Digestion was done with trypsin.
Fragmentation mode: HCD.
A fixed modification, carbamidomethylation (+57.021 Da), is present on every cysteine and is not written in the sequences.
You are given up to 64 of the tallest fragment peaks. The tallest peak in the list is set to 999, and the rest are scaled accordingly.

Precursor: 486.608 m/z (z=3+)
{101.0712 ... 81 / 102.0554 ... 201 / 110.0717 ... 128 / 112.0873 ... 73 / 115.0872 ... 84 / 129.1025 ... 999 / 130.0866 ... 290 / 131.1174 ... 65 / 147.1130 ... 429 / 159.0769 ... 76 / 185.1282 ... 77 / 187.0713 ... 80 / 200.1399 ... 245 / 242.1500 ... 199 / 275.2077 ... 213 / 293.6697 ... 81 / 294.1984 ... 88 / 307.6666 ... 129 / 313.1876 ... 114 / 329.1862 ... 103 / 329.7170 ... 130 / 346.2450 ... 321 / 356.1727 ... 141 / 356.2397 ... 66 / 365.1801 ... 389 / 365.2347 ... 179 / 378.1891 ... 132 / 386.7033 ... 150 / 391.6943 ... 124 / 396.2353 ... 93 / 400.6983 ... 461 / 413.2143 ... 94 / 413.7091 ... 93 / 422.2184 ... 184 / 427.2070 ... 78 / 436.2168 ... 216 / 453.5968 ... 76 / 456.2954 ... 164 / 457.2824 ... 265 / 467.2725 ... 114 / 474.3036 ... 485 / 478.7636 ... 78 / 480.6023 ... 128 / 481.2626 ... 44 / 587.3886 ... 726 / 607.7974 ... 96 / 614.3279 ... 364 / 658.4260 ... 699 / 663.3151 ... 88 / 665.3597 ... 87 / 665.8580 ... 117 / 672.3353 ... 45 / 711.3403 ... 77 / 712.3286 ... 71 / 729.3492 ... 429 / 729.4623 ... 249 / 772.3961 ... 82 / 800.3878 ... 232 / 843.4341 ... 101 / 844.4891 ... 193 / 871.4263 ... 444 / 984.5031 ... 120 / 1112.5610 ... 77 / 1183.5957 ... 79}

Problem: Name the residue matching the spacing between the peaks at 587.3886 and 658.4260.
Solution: Taking the difference yields 71.0374, in agreement with alanine (A), residue mass 71.0371.

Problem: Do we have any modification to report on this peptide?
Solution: The answer is no.

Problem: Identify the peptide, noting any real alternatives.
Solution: RKAEEDAALQAKK (confidence 99%)

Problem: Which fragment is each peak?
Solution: 129.10 -> y1-H2O+, 587.39 -> y5+, 658.43 -> y6+, 474.30 -> y4+, 400.70 -> b7++, 871.43 -> b8+, 147.11 -> y1+, 729.35 -> b6+, 365.18 -> b6++, 614.33 -> b5+, 346.25 -> y3+, 130.09 -> y1-NH3+, 729.46 -> y7+, 200.14 -> internal-KA, 800.39 -> b7+, 436.22 -> b8++, 275.21 -> y2+, 102.06 -> imm E, 242.15 -> internal-LQ, 844.49 -> y8+, 365.23 -> y7++, 456.30 -> y4-H2O+, 356.17 -> b6-H2O++, 329.72 -> y6++, 307.67 -> b5++, 480.60 -> parent-H2O+++, 391.69 -> b7-H2O++, 984.50 -> b9+, 467.27 -> b4-H2O+, 313.19 -> internal-ALQ, 843.43 -> a8+, 294.20 -> y5++, 772.40 -> a7+, 101.07 -> imm Q, 187.07 -> internal-DA, 711.34 -> b6-H2O+, 1112.56 -> b10+, 185.13 -> internal-AL, 159.08 -> internal-DA-CO, 112.09 -> imm R-NH3, 712.33 -> b6-NH3+, 356.24 -> b3+

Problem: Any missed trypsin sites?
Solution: 3 found, after R1, K2 and K12.

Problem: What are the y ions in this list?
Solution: y1, y2, y3, y4, y5, y6, y7 and y8.

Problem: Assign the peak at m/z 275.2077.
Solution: m/z 275.2077 is due to y2+, that is, the last 2 residues (KK), charge 1+.

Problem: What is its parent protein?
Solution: Treacle protein (TCOF1, Q13428), residues 63 to 75.